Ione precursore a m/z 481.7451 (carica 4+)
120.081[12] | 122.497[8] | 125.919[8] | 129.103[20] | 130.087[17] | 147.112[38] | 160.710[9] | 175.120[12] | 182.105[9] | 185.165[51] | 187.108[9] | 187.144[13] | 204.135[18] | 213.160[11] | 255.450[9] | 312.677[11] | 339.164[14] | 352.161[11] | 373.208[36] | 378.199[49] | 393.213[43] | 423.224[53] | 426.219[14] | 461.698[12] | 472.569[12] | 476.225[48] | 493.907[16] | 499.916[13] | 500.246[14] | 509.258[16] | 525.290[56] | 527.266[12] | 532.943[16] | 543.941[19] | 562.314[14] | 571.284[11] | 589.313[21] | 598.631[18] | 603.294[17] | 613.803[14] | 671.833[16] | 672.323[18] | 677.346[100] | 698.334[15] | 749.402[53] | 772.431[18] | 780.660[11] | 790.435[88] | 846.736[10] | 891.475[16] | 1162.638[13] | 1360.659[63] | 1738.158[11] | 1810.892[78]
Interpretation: IVDVHAGGM(ox)HTIALDSSGK, probability 99%
PTMs: oxidation on M9
Share of listed intensity explained: 54%
Precursor neutral mass: 1922.951 Da
Fragment matches:
129.103 y1-H2O
130.087 y1-NH3
147.112 y1
185.165 a2
187.108 y2-NH3
204.135 y2
213.160 b2
352.161 internal DVH
378.199 y4
499.916 y15³⁺
500.246 y15³⁺ M+1
571.284 y17³⁺
671.833 y14-H2O²⁺
672.323 y14-NH3²⁺
677.346 y7
749.402 b8
772.431 y8-H2O
790.435 y8
891.475 y9
1360.659 y14
1810.892 y18

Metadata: Species listed for the study: Spodoptera frugiperda and Trichoplusia ni. Recorded for this sample: strain: High Five; material: cells; extract: tryptic peptides, high pH reversed-phase prefractionated; method: MaxQuant Andromeda peak list, HCD FTMS. Digestion of the proteins employed trypsin. The software merged each recognised isotope cluster into one peak at charge 1.